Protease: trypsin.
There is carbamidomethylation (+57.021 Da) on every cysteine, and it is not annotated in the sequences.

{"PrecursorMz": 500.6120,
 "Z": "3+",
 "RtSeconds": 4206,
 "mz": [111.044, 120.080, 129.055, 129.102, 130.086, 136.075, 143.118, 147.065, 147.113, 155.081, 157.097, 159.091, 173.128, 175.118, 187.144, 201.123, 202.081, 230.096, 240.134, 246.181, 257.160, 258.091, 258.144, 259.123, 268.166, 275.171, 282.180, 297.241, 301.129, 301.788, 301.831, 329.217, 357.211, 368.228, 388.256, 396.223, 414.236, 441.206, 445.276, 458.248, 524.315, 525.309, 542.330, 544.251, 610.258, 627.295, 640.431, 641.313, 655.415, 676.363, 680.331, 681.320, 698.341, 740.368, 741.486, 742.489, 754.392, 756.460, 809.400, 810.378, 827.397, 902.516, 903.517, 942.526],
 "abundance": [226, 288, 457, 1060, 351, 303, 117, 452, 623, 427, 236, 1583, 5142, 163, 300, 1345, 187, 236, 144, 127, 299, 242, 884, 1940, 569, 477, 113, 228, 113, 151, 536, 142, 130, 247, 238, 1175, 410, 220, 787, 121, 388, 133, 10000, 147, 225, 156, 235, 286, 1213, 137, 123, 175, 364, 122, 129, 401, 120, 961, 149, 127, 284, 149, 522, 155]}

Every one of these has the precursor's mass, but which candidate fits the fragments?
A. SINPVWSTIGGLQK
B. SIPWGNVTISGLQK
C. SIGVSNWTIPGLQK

Option: C; peptide: SIGVSNWTIPGLQK. Matched b and y ions by option: 5 for A, 6 for B and 10 for C.

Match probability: 0.99
What each peak is:
- 542.330: y(5)
- 173.128: a(2)
- 159.091: Imm-W
- 201.123: b(2)
- 655.415: y(6)
- 396.223: internal-PGLQ
- 129.102: y(1)-H2O
- 756.460: y(7)
- 258.144: b(3)
- 445.276: y(4)
- 147.113: y(1)
- 268.166: internal-IPG
- 275.171: y(2)
- 155.081: internal-PG
- 130.086: y(1)-NH3
- 257.160: y(2)-H2O
- 827.397: b(8)-H2O
- 388.256: y(3)
- 157.097: internal-GV
- 202.081: internal-SN
- 240.134: b(3)-H2O
- 329.217: a(4)
- 357.211: b(4)
- 301.129: internal-NW